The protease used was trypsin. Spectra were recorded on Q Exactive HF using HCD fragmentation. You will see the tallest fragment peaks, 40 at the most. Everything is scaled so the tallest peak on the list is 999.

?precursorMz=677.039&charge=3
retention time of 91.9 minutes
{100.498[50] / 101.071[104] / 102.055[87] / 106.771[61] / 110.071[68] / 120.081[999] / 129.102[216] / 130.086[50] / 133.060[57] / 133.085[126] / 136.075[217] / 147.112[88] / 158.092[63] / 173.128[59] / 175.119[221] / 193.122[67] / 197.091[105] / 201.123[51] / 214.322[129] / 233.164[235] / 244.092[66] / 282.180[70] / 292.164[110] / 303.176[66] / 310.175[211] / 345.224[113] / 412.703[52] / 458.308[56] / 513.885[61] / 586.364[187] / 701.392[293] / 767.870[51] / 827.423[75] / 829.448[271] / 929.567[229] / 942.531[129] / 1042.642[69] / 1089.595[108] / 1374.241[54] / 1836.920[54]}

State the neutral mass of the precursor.
2028.095 Da, i.e. (m/z − 1.00728) × 3.

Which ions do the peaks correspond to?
[(175.119, "y1"), (345.224, "y3"), (458.308, "y4"), (586.364, "y5"), (701.392, "y6"), (829.448, "y7"), (942.531, "y8"), (1089.595, "y9"), (827.423, "b8"), (158.092, "y1-NH3"), (173.128, "internal-SL-CO"), (201.123, "internal-SL"), (244.092, "internal-QD"), (101.071, "immonium Q"), (120.081, "immonium F")]

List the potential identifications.
AASLQQDLLFLQDQLGLR (prob. 99%)

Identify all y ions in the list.
y1, y3, y4, y5, y6, y7, y8 and y9.

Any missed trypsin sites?
No.

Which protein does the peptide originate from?
HAUS augmin-like complex subunit 5 (Haus5, Q9D786), residues 515 to 532.

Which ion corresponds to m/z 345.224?
Peak m/z 345.224 -> y3: the last 3 residues (GLR), charge 1+.